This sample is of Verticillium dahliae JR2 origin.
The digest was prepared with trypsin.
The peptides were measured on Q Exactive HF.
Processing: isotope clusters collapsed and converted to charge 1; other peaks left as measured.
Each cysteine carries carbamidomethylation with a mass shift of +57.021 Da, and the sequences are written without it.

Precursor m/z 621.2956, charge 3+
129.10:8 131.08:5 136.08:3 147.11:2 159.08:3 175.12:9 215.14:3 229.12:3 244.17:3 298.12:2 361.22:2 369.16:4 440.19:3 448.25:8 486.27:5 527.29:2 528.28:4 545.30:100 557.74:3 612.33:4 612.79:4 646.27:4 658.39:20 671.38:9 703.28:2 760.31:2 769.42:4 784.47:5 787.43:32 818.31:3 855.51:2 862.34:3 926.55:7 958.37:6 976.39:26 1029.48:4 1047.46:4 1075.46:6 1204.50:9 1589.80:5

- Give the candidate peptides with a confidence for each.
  {"SADKEDTDGGVELPSSVR": "99%"}

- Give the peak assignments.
  545.30 -> y5; 787.43 -> y7; 976.39 -> b10; 658.39 -> y6; 175.12 -> y1; 1204.50 -> b12; 448.25 -> y4; 958.37 -> b10-H2O; 1075.46 -> b11; 131.08 -> a2; 528.28 -> y5-NH3; 769.42 -> y7-H2O; 646.27 -> b6; 1047.46 -> a11; 159.08 -> b2; 862.34 -> b8; 229.12 -> int(VE); 361.22 -> y3; 527.29 -> y5-H2O

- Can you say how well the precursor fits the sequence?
  Calculated m/z 621.2973 implies an error of -2.8 ppm.